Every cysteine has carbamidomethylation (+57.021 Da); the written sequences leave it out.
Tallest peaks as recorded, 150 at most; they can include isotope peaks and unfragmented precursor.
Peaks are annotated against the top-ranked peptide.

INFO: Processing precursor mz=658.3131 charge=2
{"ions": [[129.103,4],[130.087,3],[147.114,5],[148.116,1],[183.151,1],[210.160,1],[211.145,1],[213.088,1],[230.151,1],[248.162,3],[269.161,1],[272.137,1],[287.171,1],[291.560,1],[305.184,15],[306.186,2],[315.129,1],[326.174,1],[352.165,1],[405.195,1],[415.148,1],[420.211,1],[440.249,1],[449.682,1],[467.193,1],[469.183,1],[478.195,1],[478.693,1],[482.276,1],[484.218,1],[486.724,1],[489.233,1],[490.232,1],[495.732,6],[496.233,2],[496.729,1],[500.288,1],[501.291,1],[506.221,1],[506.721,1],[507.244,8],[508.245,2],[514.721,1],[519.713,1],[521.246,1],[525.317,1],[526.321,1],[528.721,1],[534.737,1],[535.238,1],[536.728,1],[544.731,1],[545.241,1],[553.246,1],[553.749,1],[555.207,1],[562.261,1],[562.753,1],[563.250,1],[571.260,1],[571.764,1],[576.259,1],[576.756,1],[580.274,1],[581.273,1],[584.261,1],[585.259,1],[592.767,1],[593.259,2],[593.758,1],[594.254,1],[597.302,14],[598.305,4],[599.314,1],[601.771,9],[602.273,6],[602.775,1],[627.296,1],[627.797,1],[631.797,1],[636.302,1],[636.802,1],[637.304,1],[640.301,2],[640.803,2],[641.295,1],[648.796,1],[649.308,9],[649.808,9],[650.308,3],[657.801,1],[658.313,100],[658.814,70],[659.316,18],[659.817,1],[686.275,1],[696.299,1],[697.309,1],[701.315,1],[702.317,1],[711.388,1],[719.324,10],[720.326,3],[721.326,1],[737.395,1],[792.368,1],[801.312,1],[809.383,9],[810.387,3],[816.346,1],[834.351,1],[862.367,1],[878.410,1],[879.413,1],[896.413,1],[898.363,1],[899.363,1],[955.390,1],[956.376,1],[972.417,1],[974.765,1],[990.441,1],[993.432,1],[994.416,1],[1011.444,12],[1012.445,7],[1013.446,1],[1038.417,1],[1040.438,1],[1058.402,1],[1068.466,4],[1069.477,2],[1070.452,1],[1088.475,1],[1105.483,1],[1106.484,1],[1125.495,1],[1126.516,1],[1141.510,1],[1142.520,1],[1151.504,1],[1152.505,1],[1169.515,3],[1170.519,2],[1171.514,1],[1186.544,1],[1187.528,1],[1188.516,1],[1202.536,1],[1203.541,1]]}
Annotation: y1-H2O+ (129.103), y1-NH3+ (130.087), y1+ (147.114), y1+ 13C (148.116), a2+ (183.151), b2+ (211.145), PD internal (213.088), y2-H2O+ (230.151), y2+ (248.162), DR internal (272.137), y3-H2O+ (287.171), y3+ (305.184), y3+ 13C (306.186), b3+ (326.174), b7++ (405.195), DPDS internal (415.148), y4+ (420.211), b4+ (482.276), PDRD internal (484.218), y9-H2O++ (486.724), y5-H2O+ (489.233), y5-H2O+ 13C (490.232), y9++ (495.732), y9++ 13C (496.233), b9++ (506.221), b9++ 13C (506.721), y5+ (507.244), y5+ 13C (508.245), b10++ (534.737), b10++ 13C (535.238), y10-NH3++ (544.731), y10++ (553.246), y10++ 13C (553.749), b11-H2O++ (576.259), b11-H2O++ 13C (576.756), b5-NH3+ (580.274), PDRDP internal (581.273), b11++ (585.259), y11-H2O++ (592.767), y11-NH3++ (593.259), y11-NH3++ 13C (593.758), b5+ (597.302), b5+ 13C (598.305), b5+ 13C2 (599.314), y11++ (601.771), y11++ 13C (602.273), y11++ 13C2 (602.775), prec-H2O++ (649.308), prec-H2O++ 13C (649.808), prec-H2O++ 13C2 (650.308), prec++ (658.313), prec++ 13C (658.814), prec++ 13C2 (659.316), prec++ 13C3 (659.817), PDRDPD internal (696.299), PDRDPD internal 13C (697.309), y7-H2O+ (701.315), y7-H2O+ 13C (702.317), y7+ (719.324), y7+ 13C (720.326), y7+ 13C2 (721.326), b7+ (809.383), b7+ 13C (810.387), y8-H2O+ (816.346), y8+ (834.351), b8-H2O+ (878.410), b8+ (896.413), b9-H2O+ (993.432), b9-NH3+ (994.416), b9+ (1011.444), b9+ 13C (1012.445), b9+ 13C2 (1013.446), b10+ (1068.466), b10+ 13C (1069.477), y10+ (1105.483), y10+ 13C (1106.484), b11-H2O+ (1151.504), b11-H2O+ 13C (1152.505), b11+ (1169.515), b11+ 13C (1170.519), b11+ 13C2 (1171.514), y11+ (1202.536), y11+ 13C (1203.541)
Putative peptide: LPDRDPDSDGTK (prob. 99%)
Mods: none; Explained intensity: 91%; Bond coverage: 10 of 11; Protein: V-set and transmembrane domain-containing protein 2A (VSTM2A, Q8TAG5); Residues: 86-97; Neutral mass: 1314.612 Da; Order not shown by the fragments: P6-D7

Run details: Material from Homo sapiens was analysed. Fragmentation: HCD.